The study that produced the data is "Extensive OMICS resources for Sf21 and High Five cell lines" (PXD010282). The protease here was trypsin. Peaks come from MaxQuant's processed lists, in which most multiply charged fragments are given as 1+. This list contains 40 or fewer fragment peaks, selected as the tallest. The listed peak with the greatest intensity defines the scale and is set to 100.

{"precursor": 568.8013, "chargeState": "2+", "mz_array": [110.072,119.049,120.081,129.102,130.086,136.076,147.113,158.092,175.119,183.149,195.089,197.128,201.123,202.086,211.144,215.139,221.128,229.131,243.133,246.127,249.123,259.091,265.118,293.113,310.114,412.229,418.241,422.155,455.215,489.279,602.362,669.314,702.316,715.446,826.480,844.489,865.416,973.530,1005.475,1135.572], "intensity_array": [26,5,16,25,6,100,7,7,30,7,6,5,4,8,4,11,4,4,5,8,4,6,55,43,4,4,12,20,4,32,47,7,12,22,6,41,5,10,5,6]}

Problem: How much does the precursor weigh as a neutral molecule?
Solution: 1135.588 Da, i.e. (m/z − 1.00728) × 2.

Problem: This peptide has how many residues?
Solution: Residue count: 10.

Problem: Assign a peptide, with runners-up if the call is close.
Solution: YEEILATAAR, 0.99

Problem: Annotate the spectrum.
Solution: 136.076 [immonium Y] | 158.092 [y1-NH3] | 175.119 [y1] | 215.139 [int(EI-CO)] | 229.131 [y2-NH3] | 243.133 [int(EI)] | 259.091 [int(EE)] | 265.118 [a2] | 293.113 [b2] | 418.241 [y4] | 422.155 [b3] | 489.279 [y5] | 602.362 [y6] | 715.446 [y7] | 826.480 [y8-H2O] | 844.489 [y8] | 973.530 [y9]

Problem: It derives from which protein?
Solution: SFRICE_003125 (SFRICE_003125, A0A2H1WMA6, Spodoptera frugiperda), residues 280 to 289; the same sequence is also encoded elsewhere (other genes: 1).